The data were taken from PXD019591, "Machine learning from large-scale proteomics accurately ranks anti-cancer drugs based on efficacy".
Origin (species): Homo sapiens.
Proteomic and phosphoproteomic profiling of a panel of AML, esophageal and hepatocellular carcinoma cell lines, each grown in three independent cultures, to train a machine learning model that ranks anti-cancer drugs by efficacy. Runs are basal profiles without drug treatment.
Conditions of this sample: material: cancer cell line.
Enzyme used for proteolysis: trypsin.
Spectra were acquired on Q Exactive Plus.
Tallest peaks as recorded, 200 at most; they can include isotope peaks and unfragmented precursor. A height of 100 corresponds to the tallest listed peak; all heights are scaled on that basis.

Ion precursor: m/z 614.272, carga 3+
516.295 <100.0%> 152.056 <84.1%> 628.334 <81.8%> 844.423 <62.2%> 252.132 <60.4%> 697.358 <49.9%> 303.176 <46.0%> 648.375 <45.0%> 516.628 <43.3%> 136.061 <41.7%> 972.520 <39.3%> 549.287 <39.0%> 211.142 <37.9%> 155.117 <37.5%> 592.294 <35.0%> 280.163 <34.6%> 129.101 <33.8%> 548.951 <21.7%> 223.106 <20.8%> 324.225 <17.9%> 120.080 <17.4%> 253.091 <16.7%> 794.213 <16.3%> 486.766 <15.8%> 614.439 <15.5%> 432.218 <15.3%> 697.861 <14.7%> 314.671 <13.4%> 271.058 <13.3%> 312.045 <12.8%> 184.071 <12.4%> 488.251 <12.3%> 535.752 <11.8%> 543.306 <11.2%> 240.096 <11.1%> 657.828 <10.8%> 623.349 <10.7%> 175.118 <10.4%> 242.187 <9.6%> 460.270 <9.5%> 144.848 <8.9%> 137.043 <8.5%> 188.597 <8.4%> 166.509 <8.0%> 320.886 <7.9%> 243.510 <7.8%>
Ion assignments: 175.12: y(1) +R, 303.18: y(2) +Q, 432.22: y(3) +E, 628.33: y(5) +PV, 314.67: y(5)++, 535.75: y(8)++ +KFS(ph), 592.29: y(9)++ +I, 697.36: y(11)++ +PL, 844.42: y(7)-H3PO4, 972.52: y(8)-H3PO4, 486.77: y(8)-H3PO4++, 543.31: y(9)-H3PO4++, 648.38: y(11)-H3PO4++, 253.09: a(2), 211.14: PL internal, 242.19: IK internal, 324.23: PLI internal, 120.08: Imm-F, 697.86: y(11)++ iso1
What it could be:
* S(ph)LS(ph)PLIKFS(ph)PVEQR (0.98)
Formula: C73H124N19O30P3 | Monoisotopic mass: 1839.7974 Da | Explained intensity: 44% | From protein: HAUS augmin-like complex subunit 6 (HAUS6, Q7Z4H7) | Organism: Homo sapiens | Neutral mass: 1839.794 Da